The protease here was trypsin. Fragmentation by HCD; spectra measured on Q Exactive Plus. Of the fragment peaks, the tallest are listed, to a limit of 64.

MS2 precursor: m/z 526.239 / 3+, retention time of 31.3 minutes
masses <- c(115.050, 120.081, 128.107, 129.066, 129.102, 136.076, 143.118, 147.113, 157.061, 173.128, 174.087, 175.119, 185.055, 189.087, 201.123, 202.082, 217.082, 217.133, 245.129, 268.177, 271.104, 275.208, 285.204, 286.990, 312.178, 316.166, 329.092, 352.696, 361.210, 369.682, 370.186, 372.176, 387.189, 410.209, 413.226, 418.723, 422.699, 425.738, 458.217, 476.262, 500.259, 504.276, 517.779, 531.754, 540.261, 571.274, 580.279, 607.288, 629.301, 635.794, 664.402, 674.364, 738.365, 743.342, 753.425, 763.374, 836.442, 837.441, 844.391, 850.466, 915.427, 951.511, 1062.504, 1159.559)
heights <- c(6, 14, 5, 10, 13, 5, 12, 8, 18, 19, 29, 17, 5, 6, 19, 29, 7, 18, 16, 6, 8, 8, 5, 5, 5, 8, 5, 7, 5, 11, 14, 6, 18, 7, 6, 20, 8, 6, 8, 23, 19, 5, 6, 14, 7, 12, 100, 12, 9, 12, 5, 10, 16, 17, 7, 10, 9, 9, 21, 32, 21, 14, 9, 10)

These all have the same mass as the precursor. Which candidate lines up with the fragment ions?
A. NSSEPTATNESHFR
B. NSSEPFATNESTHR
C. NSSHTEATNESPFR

Answer: B, NSSEPFATNESTHR. Count the b and y ions that match: 6 for A, 16 for B and 2 for C.

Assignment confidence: 0.99
Explained peaks:
y1: 175.119
y2: 312.178
y3: 413.226
y4: 500.259
y5: 629.301
y6: 743.342
y6++: 372.176
y7: 844.391
y7++: 422.699
y8: 915.427
y8++: 458.217
y9: 1062.504
y9++: 531.754
y10: 1159.559
y10++: 580.279
b2: 202.082
y10-H2O++: 571.274
y11-H2O++: 635.794
b2-NH3: 185.055
b3-H2O: 271.104
a2: 174.087
internal ST: 189.087
internal SE: 217.082
internal PF-CO: 217.133
internal PF: 245.129
internal PFA: 316.166
immonium F: 120.081